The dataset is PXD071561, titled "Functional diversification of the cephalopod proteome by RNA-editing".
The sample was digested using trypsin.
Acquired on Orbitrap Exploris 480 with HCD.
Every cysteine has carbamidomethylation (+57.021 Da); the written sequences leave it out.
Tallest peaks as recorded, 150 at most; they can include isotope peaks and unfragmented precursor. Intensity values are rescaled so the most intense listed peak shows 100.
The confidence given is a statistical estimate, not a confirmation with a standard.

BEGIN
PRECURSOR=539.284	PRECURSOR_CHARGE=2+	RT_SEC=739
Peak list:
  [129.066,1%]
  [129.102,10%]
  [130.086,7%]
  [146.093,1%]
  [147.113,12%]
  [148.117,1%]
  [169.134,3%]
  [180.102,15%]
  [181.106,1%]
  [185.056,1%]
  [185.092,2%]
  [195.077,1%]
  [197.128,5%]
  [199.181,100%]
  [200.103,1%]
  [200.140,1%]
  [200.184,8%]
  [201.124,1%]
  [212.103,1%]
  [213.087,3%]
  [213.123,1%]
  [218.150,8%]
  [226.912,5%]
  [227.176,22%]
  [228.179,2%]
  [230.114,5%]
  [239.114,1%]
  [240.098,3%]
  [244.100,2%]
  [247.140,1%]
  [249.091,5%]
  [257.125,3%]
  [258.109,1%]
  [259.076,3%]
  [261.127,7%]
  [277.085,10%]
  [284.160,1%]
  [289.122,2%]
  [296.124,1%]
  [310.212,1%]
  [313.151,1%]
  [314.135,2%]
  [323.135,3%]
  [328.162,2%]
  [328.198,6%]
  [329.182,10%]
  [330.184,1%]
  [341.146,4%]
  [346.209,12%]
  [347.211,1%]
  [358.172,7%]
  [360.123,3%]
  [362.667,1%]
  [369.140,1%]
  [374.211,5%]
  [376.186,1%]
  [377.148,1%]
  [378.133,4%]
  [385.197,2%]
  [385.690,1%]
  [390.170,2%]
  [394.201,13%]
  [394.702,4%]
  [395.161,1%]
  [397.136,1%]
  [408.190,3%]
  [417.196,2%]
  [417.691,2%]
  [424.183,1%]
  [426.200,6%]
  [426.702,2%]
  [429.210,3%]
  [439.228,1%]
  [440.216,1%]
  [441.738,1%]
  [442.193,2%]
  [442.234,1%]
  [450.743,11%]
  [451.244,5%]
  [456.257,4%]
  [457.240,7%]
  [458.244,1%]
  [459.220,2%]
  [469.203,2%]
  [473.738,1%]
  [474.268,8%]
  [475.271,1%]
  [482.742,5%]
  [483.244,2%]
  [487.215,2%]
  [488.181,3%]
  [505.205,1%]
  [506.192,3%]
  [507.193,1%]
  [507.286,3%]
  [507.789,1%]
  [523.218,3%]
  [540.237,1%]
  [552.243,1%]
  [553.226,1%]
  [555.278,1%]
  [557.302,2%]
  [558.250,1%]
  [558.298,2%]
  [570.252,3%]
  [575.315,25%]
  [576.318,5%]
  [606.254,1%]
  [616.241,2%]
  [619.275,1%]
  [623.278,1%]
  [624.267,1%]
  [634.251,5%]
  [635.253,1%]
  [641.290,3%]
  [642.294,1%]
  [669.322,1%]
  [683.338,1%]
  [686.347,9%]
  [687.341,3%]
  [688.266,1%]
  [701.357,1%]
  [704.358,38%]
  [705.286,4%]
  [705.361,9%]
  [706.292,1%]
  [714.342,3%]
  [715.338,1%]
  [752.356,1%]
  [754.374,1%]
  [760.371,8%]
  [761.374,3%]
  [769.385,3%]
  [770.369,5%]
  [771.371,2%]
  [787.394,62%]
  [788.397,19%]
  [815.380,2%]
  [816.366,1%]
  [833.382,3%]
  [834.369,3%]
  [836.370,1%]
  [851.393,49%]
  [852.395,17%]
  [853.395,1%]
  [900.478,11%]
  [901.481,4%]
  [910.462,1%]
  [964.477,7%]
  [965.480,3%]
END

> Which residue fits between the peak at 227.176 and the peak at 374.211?
The spacing of 147.035 matches methionine (M) with oxidation, whose residue mass is 147.035.

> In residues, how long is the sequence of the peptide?
Residues: 9.

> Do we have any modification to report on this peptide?
Yes, modified as follows: oxidation on M3.

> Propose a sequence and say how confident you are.
* IIM(+15.99)ETQQAK (0.99)

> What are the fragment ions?
y1 147.113, y2 218.150, y3 346.209, y4 474.268, y5 575.315, y6 704.358, y7 851.393, y7(2+) 426.200, y8 964.477, y8(2+) 482.742, b2 227.176, b3 374.211, y1-H2O 129.102, y1-NH3 130.086, y2-H2O 200.140, y2-NH3 201.124, y3-H2O 328.198, y3-NH3 329.182, y4-H2O 456.257, y4-NH3 457.240, y5-H2O 557.302, y6-H2O 686.347, y7-CH4SO 787.394, y7-H2O 833.382, y7-NH3 834.369, y7-CH4SO(2+) 394.201, y7-H2O(2+) 417.196, y7-NH3(2+) 417.691, y8-CH4SO 900.478, y8-CH4SO(2+) 450.743, y8-H2O(2+) 473.738, b3-CH4SO 310.212, a2 199.181, precursor-CH4SO(2+) 507.286, internal QA 200.103, internal TQ-H2O 212.103, internal TQ 230.114, internal M(+15.99)E-CO 249.091, internal QQ 257.125, internal M(+15.99)E-H2O 259.076, internal IM(+15.99) 261.127, internal M(+15.99)E 277.085, internal QQA 328.162, internal TQQ 358.172, internal M(+15.99)ET-H2O 360.123, internal M(+15.99)ET 378.133, internal IM(+15.99)E 390.170, internal TQQA 429.210, internal ETQQ 487.215, internal M(+15.99)ETQ 506.192, y1 iso1 148.117, a2 iso1 200.184, b2 iso1 228.179, y3-NH3 iso1 330.184, y3 iso1 347.211, y7-CH4SO(2+) iso1 394.702, y7(2+) iso1 426.702, y8-CH4SO(2+) iso1 451.244, y4-NH3 iso1 458.244, y4 iso1 475.271, y8(2+) iso1 483.244, internal M(+15.99)ETQ iso1 507.193, precursor-CH4SO(2+) iso1 507.789, y5 iso1 576.318, y6 iso1 705.361, y7-CH4SO iso1 788.397, y7 iso1 852.395, y7 iso2 853.395, y8-CH4SO iso1 901.481, y8 iso1 965.480

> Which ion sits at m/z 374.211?
The ion at m/z 374.211 is b3, corresponding to the first 3 residues (IIM), charge 1+.